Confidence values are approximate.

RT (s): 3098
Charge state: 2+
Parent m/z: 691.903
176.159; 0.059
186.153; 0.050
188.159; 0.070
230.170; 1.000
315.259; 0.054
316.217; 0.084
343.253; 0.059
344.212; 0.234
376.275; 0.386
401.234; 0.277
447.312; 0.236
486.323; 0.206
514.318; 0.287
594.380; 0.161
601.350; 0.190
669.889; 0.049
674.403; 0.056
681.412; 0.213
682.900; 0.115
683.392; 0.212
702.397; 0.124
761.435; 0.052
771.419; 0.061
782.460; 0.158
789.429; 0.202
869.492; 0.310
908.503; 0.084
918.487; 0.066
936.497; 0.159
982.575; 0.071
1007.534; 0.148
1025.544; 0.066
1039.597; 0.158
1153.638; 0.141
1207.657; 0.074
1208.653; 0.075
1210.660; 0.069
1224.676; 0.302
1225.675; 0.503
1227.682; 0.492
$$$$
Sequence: [+229.1629]-NGLSTSFAK[+229.1629]
Conf.: confident, 99%
Lower-ranked matches: none close
Molecular formula: C56[13C]8H105N13[15N]2O18
Calculated mass: 1381.7971 Da
Intensity explained: 72%
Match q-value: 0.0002
Organism: Drosophila melanogaster
Observed mass: 1381.791 Da
Order not fixed by the main ion series: none
Assigned peaks: {"y1": 376.275, "y2": 447.312, "y3": 594.380, "y4": 681.412, "y5": 782.460, "y6": 869.492, "y7": 982.575, "y8": 1039.597, "b1": 344.212, "b2": 401.234, "b3": 514.318, "b4": 601.350, "b5": 702.397, "b6": 789.429, "b7": 936.497, "b8": 1007.534, "b6-H2O": 771.419, "b7-H2O": 918.487, "a1": 316.217, "a3": 486.323, "a5": 674.403, "a6": 761.435, "a7": 908.503, "precursor-H2O++": 682.900, "precursor-NH3++": 683.392, "tag ion": 230.170}

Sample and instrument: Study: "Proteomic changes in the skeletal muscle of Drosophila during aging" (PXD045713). This one is from Drosophila melanogaster. Conditions of this sample: run type: fraction series; strain: w1118; material: thorax (skeletal muscle), male; mixed conditions: age 1 week and 8 weeks; fraction: 1. The enzyme used for digestion was trypsin. Measured on Orbitrap Fusion (HCD).